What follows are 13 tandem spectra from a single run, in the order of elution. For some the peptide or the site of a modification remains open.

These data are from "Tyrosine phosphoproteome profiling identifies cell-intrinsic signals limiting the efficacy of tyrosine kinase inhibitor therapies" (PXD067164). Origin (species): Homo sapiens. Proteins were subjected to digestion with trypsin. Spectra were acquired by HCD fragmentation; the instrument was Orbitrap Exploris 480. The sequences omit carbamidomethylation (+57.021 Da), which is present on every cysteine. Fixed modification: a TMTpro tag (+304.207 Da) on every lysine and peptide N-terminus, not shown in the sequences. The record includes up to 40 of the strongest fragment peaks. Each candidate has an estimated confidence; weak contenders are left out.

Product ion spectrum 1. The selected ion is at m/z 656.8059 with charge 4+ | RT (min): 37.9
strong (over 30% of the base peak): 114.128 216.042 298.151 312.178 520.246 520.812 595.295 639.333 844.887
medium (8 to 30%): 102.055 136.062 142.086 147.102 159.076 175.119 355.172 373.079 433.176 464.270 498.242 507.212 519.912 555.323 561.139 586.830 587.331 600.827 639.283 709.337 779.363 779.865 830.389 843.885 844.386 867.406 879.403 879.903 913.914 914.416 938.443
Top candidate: RHEVTICNY(+79.97)EASANPADHR (0.99)
Peaks accounted for:
y1	175.119
y2	312.178
y4	498.242
y5	595.295
y5++	298.151
y6	709.337
y6++	355.172
y8	867.406
y9	938.443
b5++	464.270
b6++	520.812
b7++	600.827
b9++	779.363
b9+++	519.912
b10++	843.885
b11++	879.403
b12-H2O++	913.914
int(AS)	159.076
int(Y(+79.97)E)	373.079
immonium E	102.055
immonium Y(ph)	216.042
b9+++ isotope	520.246
b9++ isotope	779.865
b10++ isotope	844.386
b10++ 2nd isotope	844.887
b11++ isotope	879.903
b12-H2O++ isotope	914.416

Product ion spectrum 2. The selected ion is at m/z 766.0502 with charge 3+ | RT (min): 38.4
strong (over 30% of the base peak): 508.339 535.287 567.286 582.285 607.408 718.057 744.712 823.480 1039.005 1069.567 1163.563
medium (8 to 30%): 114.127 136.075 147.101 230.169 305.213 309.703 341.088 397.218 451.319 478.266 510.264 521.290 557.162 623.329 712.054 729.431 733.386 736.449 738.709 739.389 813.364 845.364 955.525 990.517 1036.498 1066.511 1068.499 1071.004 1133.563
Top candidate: RGQM(+15.99)PENPY(+79.97)SEVGK (0.99)
Peaks accounted for:
y1	451.319
y2	508.339
y3	607.408
y4	736.449
y5	823.480
y6	1066.511
y7	1163.563
y7++	582.285
b4++	397.218
b6++	510.264
b7	1133.563
b7++	567.286
b11++	845.364
b4-CH4SO	729.431
b6-CH4SO	955.525
b7-CH4SO	1069.567
prec-H3PO4+++	733.386
prec-CH4SO+++	744.712
int(PY(+79.97))	341.088
int(PY(+79.97)SE)	557.162
immonium Y	136.075
tag ion	305.213

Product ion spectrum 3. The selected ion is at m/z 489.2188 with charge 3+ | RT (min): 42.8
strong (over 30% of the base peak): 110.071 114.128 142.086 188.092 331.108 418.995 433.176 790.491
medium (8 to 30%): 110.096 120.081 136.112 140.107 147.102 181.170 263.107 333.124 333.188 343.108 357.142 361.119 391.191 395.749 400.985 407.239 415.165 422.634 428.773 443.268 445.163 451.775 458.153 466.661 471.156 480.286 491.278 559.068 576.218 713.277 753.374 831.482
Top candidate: ADFDHY(+79.97)TGR (0.99)
Peaks accounted for:
y3	333.188
y4	576.218
y5	713.277
y5++	357.142
b2	491.278
b4	753.374
immonium H	110.071
immonium F	120.081

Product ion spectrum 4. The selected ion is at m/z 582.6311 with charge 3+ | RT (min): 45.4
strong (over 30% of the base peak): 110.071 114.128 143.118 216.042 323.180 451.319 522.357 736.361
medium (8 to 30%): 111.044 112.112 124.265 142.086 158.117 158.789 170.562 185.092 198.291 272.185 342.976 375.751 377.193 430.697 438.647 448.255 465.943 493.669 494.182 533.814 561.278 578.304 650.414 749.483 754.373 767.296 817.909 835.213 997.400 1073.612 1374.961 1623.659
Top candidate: STCTY(+79.97)VGAAK (0.98)
Peaks accounted for:
y1	451.319
y2	522.357
y4	650.414
y5	749.483
b4	754.373
b5	997.400
b4-H2O	736.361
immonium Y(ph)	216.042

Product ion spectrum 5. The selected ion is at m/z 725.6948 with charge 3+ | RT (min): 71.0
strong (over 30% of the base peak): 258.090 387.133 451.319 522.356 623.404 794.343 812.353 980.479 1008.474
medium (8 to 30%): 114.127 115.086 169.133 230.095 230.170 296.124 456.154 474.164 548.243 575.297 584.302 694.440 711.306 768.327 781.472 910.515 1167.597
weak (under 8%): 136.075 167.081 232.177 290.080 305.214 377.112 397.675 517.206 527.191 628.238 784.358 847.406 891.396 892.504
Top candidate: Y(+79.97)YTPVPCESATAK (0.95)
Peaks accounted for:
y1	451.319
y2	522.356
y3	623.404
y4	694.440
y5	781.472
y6	910.515
y8	1167.597
y8++	584.302
b1	548.243
b2	711.306
b3	812.353
b5	1008.474
y6-H2O	892.504
y8-H2O++	575.297
b3-H2O	794.343
b4-H2O	891.396
a3	784.358
a5	980.479
int(PC-CO)	230.095
int(PC)	258.090
int(CE)	290.080
int(CES)	377.112
int(PCE)	387.133
int(PCES)	474.164
immonium Y	136.075
tag ion	305.214

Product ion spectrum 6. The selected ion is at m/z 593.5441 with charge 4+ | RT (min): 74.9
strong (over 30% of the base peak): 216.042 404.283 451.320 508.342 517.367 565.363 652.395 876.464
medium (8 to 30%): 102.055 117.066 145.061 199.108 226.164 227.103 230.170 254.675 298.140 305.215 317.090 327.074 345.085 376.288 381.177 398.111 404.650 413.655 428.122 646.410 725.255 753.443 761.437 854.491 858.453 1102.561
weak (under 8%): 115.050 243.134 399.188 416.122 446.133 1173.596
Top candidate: VLEDDPEATY(+79.97)TTSGGK (0.65); VLEDDPEAT(+79.97)YTTSGGK (0.35)
Peaks accounted for, taking the likeliest candidate:
y1	451.320
y1++	226.164
y2	508.342
y2++	254.675
y3	565.363
y4	652.395
y5	753.443
y6	854.491
b1	404.283
b2	517.367
b3	646.410
b4	761.437
b5	876.464
b7	1102.561
b8	1173.596
b5-H2O	858.453
a1	376.288
int(GG)	115.050
int(SG-CO)	117.066
int(SG)	145.061
int(PE-CO)	199.108
int(PE)	227.103
int(LE)	243.134
int(PEA)	298.140
int(TY(+79.97)-CO)	317.090
int(TY(+79.97)-H2O)	327.074
int(TY(+79.97))	345.085
int(ATY(+79.97)-H2O)	398.111
int(PEAT)	399.188
int(ATY(+79.97))	416.122
int(TY(+79.97)T-H2O)	428.122
int(TY(+79.97)T)	446.133
immonium E	102.055
immonium Y(ph)	216.042
tag ion	305.215

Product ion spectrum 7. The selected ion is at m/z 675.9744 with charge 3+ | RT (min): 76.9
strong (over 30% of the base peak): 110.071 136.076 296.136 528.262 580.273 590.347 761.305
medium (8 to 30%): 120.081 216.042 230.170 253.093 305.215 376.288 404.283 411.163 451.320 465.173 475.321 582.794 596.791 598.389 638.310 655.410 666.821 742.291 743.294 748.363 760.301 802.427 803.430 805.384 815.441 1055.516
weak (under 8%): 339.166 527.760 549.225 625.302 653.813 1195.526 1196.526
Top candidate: CDPAGY(+79.97)YCGFK (0.50); CDPAGYY(+79.97)CGFK (0.45)
Peaks accounted for, taking the likeliest candidate:
y1	451.320
y2	598.389
y3	655.410
y4	815.441
b2	580.273
b4	748.363
b5	805.384
immonium F	120.081
immonium Y	136.076
immonium Y(ph)	216.042
tag ion	305.215

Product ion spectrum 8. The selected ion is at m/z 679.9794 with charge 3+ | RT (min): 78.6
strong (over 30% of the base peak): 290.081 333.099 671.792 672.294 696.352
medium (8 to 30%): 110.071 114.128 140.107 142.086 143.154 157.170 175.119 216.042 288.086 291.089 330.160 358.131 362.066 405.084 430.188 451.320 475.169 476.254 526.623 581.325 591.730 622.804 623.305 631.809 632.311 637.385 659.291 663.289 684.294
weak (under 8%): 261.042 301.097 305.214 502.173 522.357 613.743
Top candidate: FEDPRDAEDAIY(+79.97)GR (0.90)
Peaks accounted for:
y1	175.119
y3	475.169
y5	659.291
y11++	671.792
b2	581.325
b3	696.352
int(PRDAED)	684.294
immonium Y(ph)	216.042
tag ion	305.214
y11++ isotope	672.294

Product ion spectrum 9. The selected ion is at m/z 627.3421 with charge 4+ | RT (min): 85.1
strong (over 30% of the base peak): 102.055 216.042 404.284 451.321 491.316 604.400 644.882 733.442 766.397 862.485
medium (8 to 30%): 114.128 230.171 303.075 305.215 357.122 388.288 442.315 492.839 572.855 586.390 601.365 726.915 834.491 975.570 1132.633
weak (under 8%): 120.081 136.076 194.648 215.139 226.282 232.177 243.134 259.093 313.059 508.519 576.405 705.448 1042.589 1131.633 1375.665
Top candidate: VSLEEIY(+79.97)SGCTKK (0.99)
Peaks accounted for:
y1	451.321
y2++	442.315
y3++	492.839
y4++	572.855
y5++	601.365
y6++	644.882
y7++	766.397
b1	404.284
b2	491.316
b3	604.400
b4	733.442
b5	862.485
b6	975.570
b3-H2O	586.390
a3	576.405
a4	705.448
a5	834.491
int(LE-CO)	215.139
int(LE)	243.134
int(EE)	259.093
int(IY(+79.97))	357.122
immonium E	102.055
immonium Y	136.076
immonium Y(ph)	216.042
tag ion	305.215

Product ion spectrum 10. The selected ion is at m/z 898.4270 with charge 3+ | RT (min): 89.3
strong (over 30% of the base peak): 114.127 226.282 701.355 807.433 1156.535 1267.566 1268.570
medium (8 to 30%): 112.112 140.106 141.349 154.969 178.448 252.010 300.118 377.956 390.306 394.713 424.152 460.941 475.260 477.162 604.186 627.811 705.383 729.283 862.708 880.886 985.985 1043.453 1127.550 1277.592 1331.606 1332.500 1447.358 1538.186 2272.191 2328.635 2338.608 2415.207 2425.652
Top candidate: QNSATESADSIEIY(+79.97)VPEAQTR (0.90)
Peaks accounted for:
y4	475.260
y6	701.355
y8	1043.453
y9	1156.535
b4	705.383
y10-H2O	1267.566
b10-H2O	1277.592
y10-H2O isotope	1268.570

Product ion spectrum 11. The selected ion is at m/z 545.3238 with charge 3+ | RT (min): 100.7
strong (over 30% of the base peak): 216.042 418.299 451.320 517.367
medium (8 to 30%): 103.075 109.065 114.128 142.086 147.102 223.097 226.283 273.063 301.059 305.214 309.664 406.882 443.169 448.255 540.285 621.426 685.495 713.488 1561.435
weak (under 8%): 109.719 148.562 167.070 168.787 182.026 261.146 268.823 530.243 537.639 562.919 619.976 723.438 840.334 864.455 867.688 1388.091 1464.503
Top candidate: LVPVGY(+79.97)GIK (0.99)
Peaks accounted for:
y1	451.320
y3	621.426
y4	864.455
b1	418.299
b2	517.367
b4	713.488
a4	685.495
int(GY(+79.97)-CO)	273.063
int(GY(+79.97))	301.059
immonium Y(ph)	216.042
tag ion	305.214

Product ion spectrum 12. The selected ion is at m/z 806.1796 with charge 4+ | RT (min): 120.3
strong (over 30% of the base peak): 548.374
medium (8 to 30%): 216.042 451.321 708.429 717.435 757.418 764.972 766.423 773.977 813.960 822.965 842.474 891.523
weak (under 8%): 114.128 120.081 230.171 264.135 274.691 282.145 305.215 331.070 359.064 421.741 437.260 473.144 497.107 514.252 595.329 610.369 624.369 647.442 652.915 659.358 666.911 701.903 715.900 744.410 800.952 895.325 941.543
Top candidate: KLS(+79.97)GDQITLPTTVDY(+79.97)SSVPK (0.75); another sequence or form (0.25)
Peaks accounted for:
y1	451.321
y2	548.374
y2++	274.691
y3	647.442
b5++	595.329
b6++	659.358
b7++	715.900
b8++	766.423
b9++	822.965
b6-H3PO4++	610.369
b7-H3PO4++	666.911
b8-H2O++	757.418
b9-H3PO4++	773.977
b9-H2O++	813.960
int(Y(+79.97)S)	331.070
int(DY(+79.97))	359.064
int(PTTVD)	514.252
immonium Y(ph)	216.042
tag ion	305.215

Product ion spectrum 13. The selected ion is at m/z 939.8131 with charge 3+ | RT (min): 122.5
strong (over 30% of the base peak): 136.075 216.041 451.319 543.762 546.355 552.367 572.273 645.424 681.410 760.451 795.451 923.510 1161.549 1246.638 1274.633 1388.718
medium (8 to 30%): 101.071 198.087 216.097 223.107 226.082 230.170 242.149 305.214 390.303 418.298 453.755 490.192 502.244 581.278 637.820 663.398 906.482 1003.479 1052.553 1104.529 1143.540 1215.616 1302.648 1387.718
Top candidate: LQVDY(+79.97)TGLIQSYEQNETK (0.99)
Peaks accounted for:
y1	451.319
y2	552.367
y3	681.410
y4	795.451
y5	923.510
y6	1052.553
y7	1215.616
y8	1302.648
b1	418.298
b2	546.355
b3	645.424
b4	760.451
b5	1003.479
b6	1104.529
b7	1161.549
b8	1274.633
b9	1387.718
y3-H2O	663.398
y5-NH3	906.482
b7-H2O	1143.540
a1	390.303
a8	1246.638
int(QS-H2O)	198.087
int(QS)	216.097
int(IQ)	242.149
immonium Q	101.071
immonium Y	136.075
immonium Y(ph)	216.041
tag ion	305.214
b9 isotope	1388.718